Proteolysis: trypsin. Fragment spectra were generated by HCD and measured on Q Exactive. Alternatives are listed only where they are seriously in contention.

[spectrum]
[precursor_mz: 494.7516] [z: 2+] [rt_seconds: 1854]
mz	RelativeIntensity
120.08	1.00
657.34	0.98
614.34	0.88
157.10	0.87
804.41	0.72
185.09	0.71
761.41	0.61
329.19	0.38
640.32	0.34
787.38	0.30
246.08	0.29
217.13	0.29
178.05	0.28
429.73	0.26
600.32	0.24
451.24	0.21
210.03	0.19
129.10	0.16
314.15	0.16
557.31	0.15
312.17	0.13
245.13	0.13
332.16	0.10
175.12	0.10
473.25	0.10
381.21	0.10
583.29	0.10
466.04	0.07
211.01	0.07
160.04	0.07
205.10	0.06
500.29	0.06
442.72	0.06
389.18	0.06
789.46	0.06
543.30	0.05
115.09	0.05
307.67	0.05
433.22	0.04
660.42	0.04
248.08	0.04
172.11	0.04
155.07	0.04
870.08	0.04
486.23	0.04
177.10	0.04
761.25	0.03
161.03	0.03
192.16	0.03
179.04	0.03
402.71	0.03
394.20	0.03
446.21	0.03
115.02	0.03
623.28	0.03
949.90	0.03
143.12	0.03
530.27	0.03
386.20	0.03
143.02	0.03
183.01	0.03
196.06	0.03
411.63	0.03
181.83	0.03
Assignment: SPFGGGR(cit)PGR
ID confidence: 90%
Modified residues: citrullination on R7
Elemental formula: C42H65N15O13
Calculated monoisotopic mass: 987.4886 Da
Annotation: imm(F) (120.08), a(2) (157.10), y(1) (175.12), int FG-28 (177.10), b(2) (185.09), int FG (205.10), int PF-28 (217.13), int PF (245.13), y(3)-17 (312.17), b(3)-18 (314.15), y(3) (329.19), b(3) (332.16), b(4) (389.18), y(8)-17^2+ (394.20), y(8)^2+ (402.71), y(9)-17^2+ (442.72), y(9)^2+ (451.24), y(5) (543.30), y(6)-17 (583.29), y(6) (600.32), y(7)-17 (640.32), y(7) (657.34), y(8)-17 (787.38), y(8) (804.41)